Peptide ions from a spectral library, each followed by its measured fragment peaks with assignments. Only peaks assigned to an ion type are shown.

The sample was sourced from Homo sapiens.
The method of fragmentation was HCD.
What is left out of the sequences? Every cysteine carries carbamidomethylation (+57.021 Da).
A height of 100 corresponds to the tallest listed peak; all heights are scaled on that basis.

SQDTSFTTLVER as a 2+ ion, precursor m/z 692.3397
> mz = 101.071; rel = 15; label = immonium Q
> mz = 102.055; rel = 16; label = immonium E
> mz = 120.081; rel = 51; label = immonium F
> mz = 175.118; rel = 75; label = y1
> mz = 198.087; rel = 12; label = b2-18
> mz = 199.071; rel = 35; label = b2-17
> mz = 216.097; rel = 100; label = b2
> mz = 217.081; rel = 21; label = internal DT
> mz = 244.092; rel = 49; label = internal QD
> mz = 304.161; rel = 18; label = y2
> mz = 314.097; rel = 19; label = b3-17
> mz = 331.124; rel = 29; label = b3
> mz = 403.230; rel = 20; label = y3
> mz = 432.171; rel = 9; label = b4
> mz = 516.317; rel = 17; label = y4
> mz = 617.358; rel = 28; label = y5
> mz = 718.407; rel = 64; label = y6
> mz = 865.476; rel = 59; label = y7
> mz = 952.507; rel = 79; label = y8
> mz = 1053.556; rel = 59; label = y9
> mz = 1150.566; rel = 13; label = y10-18
> mz = 1168.581; rel = 92; label = y10
Match confidence: 99%

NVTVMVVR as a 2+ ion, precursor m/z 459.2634
> mz = 158.091; rel = 3; label = y1-17
> mz = 171.149; rel = 1; label = internal VV-28
> mz = 173.128; rel = 9; label = internal VT-28
> mz = 175.118; rel = 18; label = y1
> mz = 183.112; rel = 2; label = internal VT-18
> mz = 186.123; rel = 96; label = a2
> mz = 197.091; rel = 5; label = b2-17
> mz = 199.143; rel = 2; label = internal VV
> mz = 201.123; rel = 8; label = internal VT
> mz = 203.120; rel = 5; label = internal VM-28
> mz = 214.118; rel = 17; label = b2
> mz = 231.115; rel = 5; label = internal VM
> mz = 257.160; rel = 8; label = y2-17
> mz = 274.186; rel = 5; label = y2
> mz = 297.155; rel = 11; label = b3-18
> mz = 298.138; rel = 1; label = b3-17
> mz = 315.164; rel = 3; label = b3
> mz = 330.183; rel = 3; label = internal VMV
> mz = 332.162; rel = 8; label = internal TVM
> mz = 356.228; rel = 4; label = y3-17
> mz = 373.254; rel = 9; label = y3
> mz = 396.223; rel = 2; label = b4-18
> mz = 431.231; rel = 5; label = internal VTVM
> mz = 487.268; rel = 4; label = y4-17
> mz = 504.294; rel = 36; label = y4
> mz = 603.362; rel = 29; label = y5
> mz = 686.398; rel = 2; label = y6-18
> mz = 687.387; rel = 3; label = y6-17
> mz = 704.409; rel = 100; label = y6
Match confidence: 99%

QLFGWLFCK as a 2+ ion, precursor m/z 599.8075
> mz = 84.045; rel = 9; label = immonium Q-17
> mz = 84.082; rel = 11; label = immonium K-17
> mz = 86.097; rel = 17; label = immonium L/I
> mz = 101.072; rel = 11; label = a1
> mz = 120.081; rel = 100; label = immonium F
> mz = 129.102; rel = 10; label = y1-18
> mz = 130.087; rel = 11; label = y1-17
> mz = 133.043; rel = 12; label = immonium C(cam)
> mz = 147.113; rel = 19; label = y1
> mz = 159.092; rel = 31; label = immonium W
> mz = 205.097; rel = 3; label = internal FG
> mz = 214.155; rel = 56; label = a2
> mz = 216.114; rel = 3; label = internal GW-28
> mz = 224.140; rel = 23; label = b2-18
> mz = 225.124; rel = 8; label = b2-17
> mz = 242.150; rel = 12; label = b2
> mz = 244.109; rel = 10; label = internal GW
> mz = 289.133; rel = 9; label = y2-18
> mz = 307.144; rel = 64; label = y2
> mz = 308.106; rel = 12; label = internal FC
> mz = 357.192; rel = 12; label = internal GWL
> mz = 368.679; rel = 3; label = y5-17^2
> mz = 372.190; rel = 11; label = b3-17
> mz = 377.191; rel = 2; label = y5^2
> mz = 389.220; rel = 2; label = b3
> mz = 391.176; rel = 14; label = internal FGW
> mz = 428.229; rel = 6; label = b4-18
> mz = 429.215; rel = 8; label = b4-17
> mz = 454.212; rel = 45; label = y3
> mz = 504.261; rel = 8; label = internal LFGW
> mz = 567.296; rel = 34; label = y4
> mz = 590.803; rel = 29; label = parent-18^2
> mz = 614.305; rel = 3; label = b5-18
> mz = 615.294; rel = 10; label = b5-17
> mz = 727.392; rel = 11; label = b6-18
> mz = 753.375; rel = 16; label = y5
> mz = 810.397; rel = 35; label = y6
> mz = 874.453; rel = 8; label = b7-18
> mz = 957.465; rel = 42; label = y7
> mz = 1070.544; rel = 2; label = y8
Match confidence: 99%